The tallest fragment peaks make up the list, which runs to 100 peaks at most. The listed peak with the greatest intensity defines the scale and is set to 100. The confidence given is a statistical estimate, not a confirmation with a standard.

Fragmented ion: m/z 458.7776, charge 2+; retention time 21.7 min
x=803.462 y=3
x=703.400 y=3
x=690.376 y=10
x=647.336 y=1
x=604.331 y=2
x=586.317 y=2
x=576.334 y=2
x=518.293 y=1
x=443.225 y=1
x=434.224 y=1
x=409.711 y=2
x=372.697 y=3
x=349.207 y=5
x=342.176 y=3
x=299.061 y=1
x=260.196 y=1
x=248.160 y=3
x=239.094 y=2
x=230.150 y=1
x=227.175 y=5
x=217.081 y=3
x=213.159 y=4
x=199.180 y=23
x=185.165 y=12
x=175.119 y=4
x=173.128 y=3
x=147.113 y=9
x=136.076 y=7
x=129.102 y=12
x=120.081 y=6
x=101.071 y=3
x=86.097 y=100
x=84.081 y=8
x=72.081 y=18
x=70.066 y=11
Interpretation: LLNNITTK (0.99)
PTMs: none
Molecular formula: C40H73N11O13
Calculated mass: 915.5389 Da
Intensity explained: 67%
Bonds covered: 6 of 7
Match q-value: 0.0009
Taxon: Bos taurus
Measured neutral mass: 915.541 Da
Stretches of unproven order: N4-I5
Peak identities: 84.081 imm K-NH3, 86.097 imm L/I, 129.102 y1-H2O+, 147.113 y1+, 199.180 a2+, 227.175 b2+, 230.150 y2-H2O+, 248.160 y2+, 342.176 internal-LNN, 349.207 y3+, 443.225 internal-NNIT, 576.334 y5+, 690.376 y6+, 803.462 y7+

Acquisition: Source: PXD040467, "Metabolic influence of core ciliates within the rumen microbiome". Derived from Bos taurus. Recorded for this sample: material: rumen fluid; extract: SDS lysate, in-gel tryptic digest. Enzyme: trypsin. MS instrument: Q Exactive HF.